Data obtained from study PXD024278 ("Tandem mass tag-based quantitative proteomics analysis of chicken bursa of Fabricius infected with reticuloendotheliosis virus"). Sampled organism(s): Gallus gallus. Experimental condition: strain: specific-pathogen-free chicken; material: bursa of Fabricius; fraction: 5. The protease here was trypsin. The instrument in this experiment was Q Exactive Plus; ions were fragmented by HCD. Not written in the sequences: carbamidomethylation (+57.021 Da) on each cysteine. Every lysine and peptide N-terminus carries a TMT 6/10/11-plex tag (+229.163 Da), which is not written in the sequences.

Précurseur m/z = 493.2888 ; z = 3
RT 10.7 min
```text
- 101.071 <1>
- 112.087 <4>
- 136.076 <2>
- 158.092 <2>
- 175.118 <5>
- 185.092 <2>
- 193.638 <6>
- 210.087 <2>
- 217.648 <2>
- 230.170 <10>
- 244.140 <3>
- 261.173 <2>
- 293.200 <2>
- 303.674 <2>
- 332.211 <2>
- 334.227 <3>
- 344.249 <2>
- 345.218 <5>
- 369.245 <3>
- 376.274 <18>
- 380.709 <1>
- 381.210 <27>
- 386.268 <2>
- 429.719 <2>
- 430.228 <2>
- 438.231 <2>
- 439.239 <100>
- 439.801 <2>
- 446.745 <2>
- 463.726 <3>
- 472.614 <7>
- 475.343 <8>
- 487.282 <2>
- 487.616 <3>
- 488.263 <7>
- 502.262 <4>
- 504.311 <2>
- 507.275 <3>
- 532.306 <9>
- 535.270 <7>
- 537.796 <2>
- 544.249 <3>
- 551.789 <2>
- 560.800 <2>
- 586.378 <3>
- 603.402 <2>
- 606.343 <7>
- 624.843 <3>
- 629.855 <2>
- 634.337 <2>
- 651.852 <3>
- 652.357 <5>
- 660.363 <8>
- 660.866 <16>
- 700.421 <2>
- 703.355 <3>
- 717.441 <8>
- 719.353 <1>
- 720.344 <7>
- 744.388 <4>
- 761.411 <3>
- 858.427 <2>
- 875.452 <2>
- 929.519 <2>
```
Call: RYPDNQVK
Est. probability: 0.99
Modifications: only the fixed ones
Chemical formula: C60[13C]8H110N16[15N]2O18
Mass error: -0.6 ppm
Intensity explained: 36%
Bonds covered: 6 of 7
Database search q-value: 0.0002
Neutral mass: 1476.845 Da
Fragment assignments: 101.071: immonium Q | 112.087: immonium R-NH3 | 136.076: immonium Y | 193.638: b1++ | 230.170: cleaved tag | 376.274: y1 | 381.210: b4++ | 386.268: b1 | 429.719: b5-NH3++ | 438.231: b5++ | 475.343: y2 | 487.282: precursor-H2O+++ | 487.616: precursor-NH3+++ | 502.262: b6++ | 532.306: b2-NH3 | 537.796: y7-H2O++ | 551.789: b7++ | 586.378: y3-NH3 | 603.402: y3 | 700.421: y4-NH3 | 717.441: y4 | 744.388: b4-NH3 | 761.411: b4 | 858.427: b5-NH3 | 875.452: b5 | 929.519: y6